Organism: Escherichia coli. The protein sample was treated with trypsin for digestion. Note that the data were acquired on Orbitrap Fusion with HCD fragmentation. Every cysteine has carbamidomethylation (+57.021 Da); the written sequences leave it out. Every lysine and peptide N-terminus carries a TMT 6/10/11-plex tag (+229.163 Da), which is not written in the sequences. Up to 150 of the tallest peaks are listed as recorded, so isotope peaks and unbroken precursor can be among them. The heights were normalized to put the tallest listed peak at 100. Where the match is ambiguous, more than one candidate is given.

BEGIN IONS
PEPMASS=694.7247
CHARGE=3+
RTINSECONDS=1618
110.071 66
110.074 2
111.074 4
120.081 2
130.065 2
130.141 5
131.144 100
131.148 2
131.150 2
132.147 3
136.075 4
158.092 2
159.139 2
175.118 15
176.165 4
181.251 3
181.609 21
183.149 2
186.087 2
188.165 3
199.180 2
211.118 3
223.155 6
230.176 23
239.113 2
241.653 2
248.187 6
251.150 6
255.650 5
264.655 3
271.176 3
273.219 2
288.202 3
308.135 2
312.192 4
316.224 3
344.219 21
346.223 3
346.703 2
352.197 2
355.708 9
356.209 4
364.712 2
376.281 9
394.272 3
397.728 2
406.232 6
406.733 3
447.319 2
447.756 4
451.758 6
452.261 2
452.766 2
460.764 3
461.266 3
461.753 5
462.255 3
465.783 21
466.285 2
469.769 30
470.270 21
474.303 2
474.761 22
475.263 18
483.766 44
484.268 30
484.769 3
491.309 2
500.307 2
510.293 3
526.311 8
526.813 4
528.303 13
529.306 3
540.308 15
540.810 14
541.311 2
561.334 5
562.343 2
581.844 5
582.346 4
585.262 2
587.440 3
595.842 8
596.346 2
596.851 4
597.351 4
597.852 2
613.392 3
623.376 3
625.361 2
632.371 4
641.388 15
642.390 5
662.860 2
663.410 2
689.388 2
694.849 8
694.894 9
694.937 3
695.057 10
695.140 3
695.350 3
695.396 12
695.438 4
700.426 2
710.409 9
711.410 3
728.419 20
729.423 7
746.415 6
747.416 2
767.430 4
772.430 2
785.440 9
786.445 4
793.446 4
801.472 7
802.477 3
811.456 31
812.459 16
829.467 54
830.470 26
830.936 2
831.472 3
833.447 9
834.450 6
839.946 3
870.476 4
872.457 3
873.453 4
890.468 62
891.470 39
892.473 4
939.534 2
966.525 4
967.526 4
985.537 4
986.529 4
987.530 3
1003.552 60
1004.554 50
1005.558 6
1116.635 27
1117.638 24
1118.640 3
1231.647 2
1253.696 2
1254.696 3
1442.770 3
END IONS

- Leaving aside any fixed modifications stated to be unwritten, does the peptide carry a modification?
  No modifications to list.

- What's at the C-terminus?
  Arginine, i.e. R.

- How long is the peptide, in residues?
  The peptide has 18 residues.

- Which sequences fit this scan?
  NPSISTHLLGSNASSVIR
Estimated probability: 99%

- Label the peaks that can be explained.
  110.071 = immonium H, 111.074 = immonium H isotope, 130.141 = reporter ion, 131.144 = reporter ion, 131.148 = reporter ion, 131.150 = reporter ion, 132.147 = reporter ion isotope, 158.092 = y(1)-NH3, 175.118 = y(1), 186.087 = int. NA, 211.118 = int. TH-CO, 223.155 = int. HL-CO, 239.113 = int. TH, 251.150 = int. HL, 271.176 = y(2)-NH3, 288.202 = y(2), 316.224 = a(1), 344.219 = b(1), 352.197 = int. THL, 364.712 = y(7)-H2O++, 474.303 = y(4), 474.761 = b(7)-H2O++, 475.263 = b(7)-H2O++ isotope, 483.766 = b(7)++, 484.268 = b(7)++ isotope, 484.769 = b(7)++ 2nd isotope, 500.307 = a(3), 510.293 = b(3)-H2O, 528.303 = b(3), 529.306 = b(3) isotope, 540.308 = b(8)++, 540.810 = b(8)++ isotope, 541.311 = b(8)++ 2nd isotope, 561.334 = y(5), 562.343 = y(5) isotope, 623.376 = b(4)-H2O, 625.361 = b(10)++, 632.371 = y(6), 641.388 = b(4), 642.390 = b(4) isotope, 710.409 = b(5)-H2O, 711.410 = b(5)-H2O isotope, 728.419 = b(5), 729.423 = b(5) isotope, 746.415 = y(7), 747.416 = y(7) isotope, 801.472 = a(6), 802.477 = a(6) isotope, 811.456 = b(6)-H2O, 812.459 = b(6)-H2O isotope, 829.467 = b(6), 830.470 = b(6) isotope, 831.472 = b(6) 2nd isotope, 833.447 = y(8), 834.450 = y(8) isotope, 839.946 = b(15)-NH3++, 872.457 = y(9)-H2O, 873.453 = y(9)-NH3, 890.468 = y(9), 891.470 = y(9) isotope, 892.473 = y(9) 2nd isotope, 966.525 = b(7), 967.526 = b(7) isotope, 985.537 = y(10)-H2O, 986.529 = y(10)-NH3, 987.530 = y(10)-NH3 isotope, 1003.552 = y(10), 1004.554 = y(10) isotope, 1005.558 = y(10) 2nd isotope, 1116.635 = y(11), 1117.638 = y(11) isotope, 1118.640 = y(11) 2nd isotope, 1253.696 = y(12), 1254.696 = y(12) isotope

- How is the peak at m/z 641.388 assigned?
  m/z 641.388, ion b(4), the first 4 residues (NPSI), charge 1+.

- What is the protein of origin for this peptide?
  Universal stress protein G (uspG, Q8XBT3), residues 115 to 132.